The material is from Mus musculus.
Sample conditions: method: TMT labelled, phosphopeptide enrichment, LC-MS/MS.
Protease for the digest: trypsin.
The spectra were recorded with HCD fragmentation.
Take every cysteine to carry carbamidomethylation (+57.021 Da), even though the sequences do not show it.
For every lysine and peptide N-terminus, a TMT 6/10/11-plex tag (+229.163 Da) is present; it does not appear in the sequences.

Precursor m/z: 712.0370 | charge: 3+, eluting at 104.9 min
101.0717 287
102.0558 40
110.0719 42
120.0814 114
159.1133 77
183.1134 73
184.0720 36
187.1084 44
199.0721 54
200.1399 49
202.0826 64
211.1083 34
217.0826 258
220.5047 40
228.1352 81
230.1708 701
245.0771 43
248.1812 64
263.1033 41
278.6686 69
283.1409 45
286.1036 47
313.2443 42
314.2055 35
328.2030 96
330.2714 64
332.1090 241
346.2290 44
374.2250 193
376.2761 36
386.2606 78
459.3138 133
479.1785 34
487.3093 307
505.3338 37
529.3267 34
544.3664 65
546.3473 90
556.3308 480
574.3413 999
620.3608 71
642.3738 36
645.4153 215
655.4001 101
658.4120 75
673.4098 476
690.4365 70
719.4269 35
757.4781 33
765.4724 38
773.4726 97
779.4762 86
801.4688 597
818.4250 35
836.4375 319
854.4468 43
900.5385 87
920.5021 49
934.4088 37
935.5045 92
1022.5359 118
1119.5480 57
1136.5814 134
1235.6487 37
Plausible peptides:
1. GSISVQVNSVKFDS(ph)E: 99%
Mods: phosphorylation on S14; Molecular formula: C84[13C]8H151N20[15N]2O33P; Monoisotopic mass: 2133.0761 Da; Precursor mass error: +6.1 ppm; Matched intensity: 85%; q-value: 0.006; Termini: one end was not made by the enzyme
Annotation: 101.07 [immonium Q]; 102.06 [immonium E]; 120.08 [immonium F]; 159.11 [int SV-CO]; 184.07 [int NS-H2O]; 187.11 [int SV]; 200.14 [int VQ-CO]; 202.08 [int NS]; 217.08 [y2-H3PO4+]; 228.14 [int VQ]; 230.17 [intact tag]; 263.10 [int FD]; 332.11 [y3-H3PO4+]; 346.23 [a2+]; 374.23 [b2+]; 459.31 [a3+]; 479.18 [y4-H3PO4+]; 487.31 [b3+]; 505.33 [int KF]; 544.37 [int SVK]; 546.35 [a4+]; 556.33 [b4-H2O+]; 574.34 [b4+]; 620.36 [int KFD]; 645.42 [a5+]; 655.40 [b5-H2O+]; 658.41 [int NSVK]; 673.41 [b5+]; 719.43 [int VKFD]; 773.47 [a6+]; 779.48 [b11++]; 801.47 [b6+]; 836.44 [y5-H3PO4+]; 900.54 [b7+]; 934.41 [y5+]; 935.50 [y6-H3PO4+]; 1022.54 [y7-H3PO4+]; 1136.58 [y8-H3PO4+]; 1235.65 [y9-H3PO4+]